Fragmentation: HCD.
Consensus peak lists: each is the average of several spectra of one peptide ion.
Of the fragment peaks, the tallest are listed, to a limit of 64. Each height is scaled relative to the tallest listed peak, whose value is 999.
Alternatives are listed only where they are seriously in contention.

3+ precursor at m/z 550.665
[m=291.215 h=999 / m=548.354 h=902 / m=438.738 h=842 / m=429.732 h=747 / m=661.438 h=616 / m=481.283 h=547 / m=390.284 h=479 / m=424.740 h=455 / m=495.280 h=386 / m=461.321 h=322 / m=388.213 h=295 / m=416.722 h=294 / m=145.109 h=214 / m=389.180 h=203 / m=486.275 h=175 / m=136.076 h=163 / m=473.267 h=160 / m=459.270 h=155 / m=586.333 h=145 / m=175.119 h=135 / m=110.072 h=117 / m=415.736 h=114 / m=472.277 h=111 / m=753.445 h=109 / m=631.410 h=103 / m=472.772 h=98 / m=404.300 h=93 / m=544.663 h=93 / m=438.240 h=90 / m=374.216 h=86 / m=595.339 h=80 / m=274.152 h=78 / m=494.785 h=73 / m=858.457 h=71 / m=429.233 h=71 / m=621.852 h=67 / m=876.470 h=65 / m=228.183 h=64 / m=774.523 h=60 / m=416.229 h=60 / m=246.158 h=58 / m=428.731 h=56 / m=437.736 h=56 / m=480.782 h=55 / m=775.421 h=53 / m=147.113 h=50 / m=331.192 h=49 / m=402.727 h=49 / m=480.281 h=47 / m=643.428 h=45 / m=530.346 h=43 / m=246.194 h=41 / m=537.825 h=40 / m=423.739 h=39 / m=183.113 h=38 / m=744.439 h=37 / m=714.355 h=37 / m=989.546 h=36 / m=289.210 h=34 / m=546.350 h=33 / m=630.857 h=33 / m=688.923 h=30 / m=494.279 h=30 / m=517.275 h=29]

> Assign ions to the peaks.
- whole tag, 145.109
- a(1), 246.158
- b(1), 274.152
- y(1), 291.215
- b(3)++, 331.192
- b(4)++, 388.213
- b(2), 389.180
- y(2), 390.284
- b(5)-H2O++, 429.732
- b(5)++, 438.738
- y(3), 461.321
- b(6)-H2O++, 486.275
- b(6)++, 495.280
- y(4)-H2O, 530.346
- parent-H2O+++, 544.663
- y(4), 548.354
- b(8)-H2O++, 586.333
- b(8)++, 595.339
- b(9)-H2O++, 621.852
- b(9)++, 630.857
- y(9)++, 631.410
- y(5)-H2O, 643.428
- y(5), 661.438
- y(10)++, 688.923
- y(6), 774.523
- b(4), 775.421
- b(5)-H2O, 858.457
- b(5), 876.470
- b(6), 989.546

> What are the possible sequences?
[+144.1021]-EDK[+144.1021]NTILSAVK[+144.1021] [0.99]

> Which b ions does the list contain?
b1, b2, b3, b4, b5, b6, b8 and b9.